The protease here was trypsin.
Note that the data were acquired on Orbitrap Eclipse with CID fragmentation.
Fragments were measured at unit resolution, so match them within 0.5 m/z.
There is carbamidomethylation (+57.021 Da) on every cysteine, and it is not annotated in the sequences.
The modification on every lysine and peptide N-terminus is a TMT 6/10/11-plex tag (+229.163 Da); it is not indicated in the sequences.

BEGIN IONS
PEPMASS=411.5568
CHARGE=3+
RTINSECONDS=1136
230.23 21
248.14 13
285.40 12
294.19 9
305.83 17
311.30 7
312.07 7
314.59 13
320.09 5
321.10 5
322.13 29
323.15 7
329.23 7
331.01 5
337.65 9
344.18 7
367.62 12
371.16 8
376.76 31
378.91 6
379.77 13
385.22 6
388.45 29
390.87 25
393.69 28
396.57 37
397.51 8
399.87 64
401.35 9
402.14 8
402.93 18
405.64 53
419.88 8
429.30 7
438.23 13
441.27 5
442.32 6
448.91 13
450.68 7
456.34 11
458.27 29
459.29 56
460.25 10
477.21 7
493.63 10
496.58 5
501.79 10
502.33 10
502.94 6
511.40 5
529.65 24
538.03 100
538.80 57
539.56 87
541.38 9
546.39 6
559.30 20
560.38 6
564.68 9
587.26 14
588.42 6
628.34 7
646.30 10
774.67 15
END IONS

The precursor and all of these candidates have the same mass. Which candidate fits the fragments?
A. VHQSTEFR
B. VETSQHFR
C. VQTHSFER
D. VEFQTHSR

B fits best. Series b and y, matched ions: 5 for A, 14 for B, 4 for C and 6 for D.

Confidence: almost certain, 99%
Annotated peaks: [(294.19, "y4++"), (322.13, "y2+"), (329.23, "b1+"), (337.65, "y5++"), (388.45, "y6++"), (405.64, "prec-H2O+++"), (456.34, "b6++"), (458.27, "b2+"), (459.29, "y3+"), (460.25, "y3+ iso1"), (559.30, "b3+"), (560.38, "b3+ iso1"), (587.26, "y4+"), (588.42, "y4+ iso1"), (628.34, "b4-H2O+"), (646.30, "b4+")]